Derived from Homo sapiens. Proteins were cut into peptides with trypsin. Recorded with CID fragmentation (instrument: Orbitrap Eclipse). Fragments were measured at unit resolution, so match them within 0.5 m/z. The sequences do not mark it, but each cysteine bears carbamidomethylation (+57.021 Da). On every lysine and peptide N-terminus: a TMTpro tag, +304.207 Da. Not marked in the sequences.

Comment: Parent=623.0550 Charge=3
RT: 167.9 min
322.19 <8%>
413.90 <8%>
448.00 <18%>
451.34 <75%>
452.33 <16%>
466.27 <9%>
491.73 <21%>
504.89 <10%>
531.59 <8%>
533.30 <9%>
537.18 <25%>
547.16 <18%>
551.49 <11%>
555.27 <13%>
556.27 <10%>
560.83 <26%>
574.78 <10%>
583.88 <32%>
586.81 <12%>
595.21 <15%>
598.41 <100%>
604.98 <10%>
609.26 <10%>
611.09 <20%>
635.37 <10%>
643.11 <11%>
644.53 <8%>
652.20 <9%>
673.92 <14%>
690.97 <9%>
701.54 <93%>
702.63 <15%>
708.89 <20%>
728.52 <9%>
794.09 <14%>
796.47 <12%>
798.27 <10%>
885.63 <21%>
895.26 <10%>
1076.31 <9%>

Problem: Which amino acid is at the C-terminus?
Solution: The residue is lysine (K).

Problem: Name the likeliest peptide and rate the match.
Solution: IIGIPSPSSLFK (confident, 99%)

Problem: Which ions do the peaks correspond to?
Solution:
- y1, 451.34
- y2, 598.41
- y8^2, 583.88
- b4, 701.54
- b10^2, 635.37
- b11^2, 708.89
- y6^2 or b7^2, 491.73
- y5 or b6, 885.63
- y1 M+1, 452.33
- b4 M+1, 702.63

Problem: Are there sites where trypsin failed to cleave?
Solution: There are none.

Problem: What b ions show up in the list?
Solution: b4, b10 and b11.

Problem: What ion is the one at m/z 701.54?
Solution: Peak m/z 701.54 -> b4: the first 4 residues (IIGI), charge 1+.

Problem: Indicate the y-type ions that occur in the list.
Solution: y1, y2 and y8.